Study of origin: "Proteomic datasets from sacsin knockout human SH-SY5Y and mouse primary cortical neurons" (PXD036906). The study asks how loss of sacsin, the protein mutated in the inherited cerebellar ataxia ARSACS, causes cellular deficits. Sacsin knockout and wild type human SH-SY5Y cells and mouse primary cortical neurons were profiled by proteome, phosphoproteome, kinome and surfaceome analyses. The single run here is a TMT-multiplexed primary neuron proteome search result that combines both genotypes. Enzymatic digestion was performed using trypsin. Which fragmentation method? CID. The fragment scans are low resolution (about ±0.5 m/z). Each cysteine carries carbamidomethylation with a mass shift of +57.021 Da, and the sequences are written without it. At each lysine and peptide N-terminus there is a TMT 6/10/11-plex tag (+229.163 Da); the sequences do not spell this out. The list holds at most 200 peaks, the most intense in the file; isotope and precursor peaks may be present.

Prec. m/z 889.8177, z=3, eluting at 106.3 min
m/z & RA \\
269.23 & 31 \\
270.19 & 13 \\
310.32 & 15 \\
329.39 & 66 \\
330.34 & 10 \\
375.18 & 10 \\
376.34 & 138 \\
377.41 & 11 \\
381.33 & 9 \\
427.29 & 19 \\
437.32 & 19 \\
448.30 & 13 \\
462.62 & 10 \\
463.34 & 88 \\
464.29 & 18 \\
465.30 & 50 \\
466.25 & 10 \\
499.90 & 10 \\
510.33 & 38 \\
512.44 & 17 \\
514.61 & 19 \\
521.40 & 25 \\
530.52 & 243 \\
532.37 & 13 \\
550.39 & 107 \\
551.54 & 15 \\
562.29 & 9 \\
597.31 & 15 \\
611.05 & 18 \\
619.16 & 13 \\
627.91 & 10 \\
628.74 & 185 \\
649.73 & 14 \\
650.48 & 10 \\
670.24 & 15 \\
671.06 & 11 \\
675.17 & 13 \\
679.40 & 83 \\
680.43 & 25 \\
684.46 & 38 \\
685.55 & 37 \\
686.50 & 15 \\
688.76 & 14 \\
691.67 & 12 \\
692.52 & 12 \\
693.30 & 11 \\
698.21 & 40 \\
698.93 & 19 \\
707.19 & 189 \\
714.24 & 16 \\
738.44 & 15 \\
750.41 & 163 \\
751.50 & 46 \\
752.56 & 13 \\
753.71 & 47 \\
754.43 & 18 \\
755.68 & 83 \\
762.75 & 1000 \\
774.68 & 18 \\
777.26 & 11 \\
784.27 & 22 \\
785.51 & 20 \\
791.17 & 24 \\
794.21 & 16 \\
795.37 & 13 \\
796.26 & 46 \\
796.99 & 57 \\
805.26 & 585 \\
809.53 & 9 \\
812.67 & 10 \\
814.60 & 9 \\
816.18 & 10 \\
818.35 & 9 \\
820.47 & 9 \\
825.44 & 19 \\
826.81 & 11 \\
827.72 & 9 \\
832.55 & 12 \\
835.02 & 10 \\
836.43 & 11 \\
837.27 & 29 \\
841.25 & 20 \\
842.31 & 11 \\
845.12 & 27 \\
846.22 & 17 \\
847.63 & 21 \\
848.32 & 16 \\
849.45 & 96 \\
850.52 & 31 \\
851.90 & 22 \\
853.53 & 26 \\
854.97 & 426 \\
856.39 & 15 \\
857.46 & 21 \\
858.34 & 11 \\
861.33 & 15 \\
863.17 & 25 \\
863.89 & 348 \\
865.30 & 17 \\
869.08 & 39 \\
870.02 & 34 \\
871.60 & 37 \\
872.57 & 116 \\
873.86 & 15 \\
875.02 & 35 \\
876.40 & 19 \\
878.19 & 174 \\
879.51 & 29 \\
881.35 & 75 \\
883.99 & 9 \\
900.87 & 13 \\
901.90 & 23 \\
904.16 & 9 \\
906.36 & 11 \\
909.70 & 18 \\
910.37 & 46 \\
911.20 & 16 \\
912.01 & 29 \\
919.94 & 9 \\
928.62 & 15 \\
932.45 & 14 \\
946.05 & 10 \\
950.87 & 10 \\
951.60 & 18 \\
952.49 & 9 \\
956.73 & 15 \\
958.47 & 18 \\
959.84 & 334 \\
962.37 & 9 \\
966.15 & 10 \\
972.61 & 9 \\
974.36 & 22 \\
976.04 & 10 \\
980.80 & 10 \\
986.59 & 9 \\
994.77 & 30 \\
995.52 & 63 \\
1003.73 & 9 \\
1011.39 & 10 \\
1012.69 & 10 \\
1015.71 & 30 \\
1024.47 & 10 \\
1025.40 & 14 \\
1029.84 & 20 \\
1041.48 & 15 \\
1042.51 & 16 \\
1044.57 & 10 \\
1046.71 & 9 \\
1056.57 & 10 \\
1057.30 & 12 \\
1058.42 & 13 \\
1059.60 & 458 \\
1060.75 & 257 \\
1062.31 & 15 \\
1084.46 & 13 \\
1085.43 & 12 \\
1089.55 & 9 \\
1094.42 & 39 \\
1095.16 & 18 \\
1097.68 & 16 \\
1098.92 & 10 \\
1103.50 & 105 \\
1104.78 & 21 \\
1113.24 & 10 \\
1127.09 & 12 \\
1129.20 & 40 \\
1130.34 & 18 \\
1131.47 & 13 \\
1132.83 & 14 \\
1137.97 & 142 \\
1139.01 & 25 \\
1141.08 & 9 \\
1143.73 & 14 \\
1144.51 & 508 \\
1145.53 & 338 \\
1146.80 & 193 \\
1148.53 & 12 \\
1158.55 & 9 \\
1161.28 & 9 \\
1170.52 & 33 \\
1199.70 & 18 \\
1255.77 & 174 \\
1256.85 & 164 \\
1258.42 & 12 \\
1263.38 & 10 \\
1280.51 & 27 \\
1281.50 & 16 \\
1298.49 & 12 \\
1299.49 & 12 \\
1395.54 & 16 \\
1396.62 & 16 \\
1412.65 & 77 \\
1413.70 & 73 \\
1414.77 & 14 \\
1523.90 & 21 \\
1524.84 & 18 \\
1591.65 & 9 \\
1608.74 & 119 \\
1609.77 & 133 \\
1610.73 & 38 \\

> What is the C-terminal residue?
Lysine (K).

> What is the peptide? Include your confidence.
1) VPPFNSSGEPGNPVPLVAESSK	0.99

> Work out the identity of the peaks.
376.34: y1 | 377.41: y1+i | 463.34: y2 | 464.29: y2+i | 530.52: y8^2 | 550.39: y3 | 551.54: y3+i | 679.40: y4 | 680.43: y4+i | 707.19: b12^2 | 750.41: y5 | 751.50: y5+i | 755.68: b13^2 | 762.75: y13^2 | 805.26: b14^2 | 849.45: y6 | 850.52: y6+i | 854.97: y15^2 | 871.60: b6 | 959.84: b17^2 | 1059.60: y8 | 1060.75: y8+i | 1103.50: b20^2 | 1137.97: b21-H2O^2 or b21-NH3^2 | 1144.51: b9 | 1145.53: b9+i | 1146.80: b21^2 | 1255.77: y10 | 1256.85: y10+i | 1412.65: b12 | 1413.70: b12+i | 1523.90: y13 | 1524.84: y13+i | 1608.74: b14 | 1609.77: b14+i

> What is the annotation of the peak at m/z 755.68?
Peak at m/z 755.68, assigned b13^2: the first 13 residues (VPPFNSSGEPGNP), charge 2+.

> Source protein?
Soluble lamin-associated protein of 75 kDa (Fam169a, Q5XG69), residues 456 to 477.

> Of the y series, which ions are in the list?
y1, y2, y3, y4, y5, y6, y8, y10, y13 and y15.